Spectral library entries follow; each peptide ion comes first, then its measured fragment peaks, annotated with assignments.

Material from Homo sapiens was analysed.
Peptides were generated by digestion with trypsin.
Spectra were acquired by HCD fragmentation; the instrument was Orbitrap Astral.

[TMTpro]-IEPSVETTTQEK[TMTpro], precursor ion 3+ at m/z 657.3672
[110.0709,12]
[167.0807,15] <internal PS-H2O>
[175.1072,12]
[185.0911,18] <internal PS>
[213.0851,15]
[229.1172,13] <internal VE>
[230.1127,13] <internal TQ>
[230.1691,15]
[274.0964,11]
[286.1386,22]
[305.2133,15] <tag ion>
[345.7085,14] <y3-H2O++>
[357.2096,30]
[406.7453,51]
[415.7485,26]
[418.2991,35] <b1+>
[450.3154,12]
[451.3181,100] <y1+>
[546.3409,14]
[547.3388,81] <b2+>
[562.3519,12] <y2-H2O+>
[563.3077,27]
[579.3556,19]
[580.3595,61] <y2+>
[622.8337,17]
[691.3907,26] <y3-NH3+>
[708.4199,34] <y3+>
[713.4100,84] <b4-H2O+>
[724.4135,15]
[731.4244,87] <b4+>
[777.5892,26]
[785.9057,13]
[790.4147,11]
[802.4983,27] <a5+>
[804.2512,13]
[809.4708,21] <y4+>
[830.4910,49] <b5+>
[910.2823,22]
[910.5134,15] <y5+>
[959.5341,51] <b6+>
Estimated confidence: near certain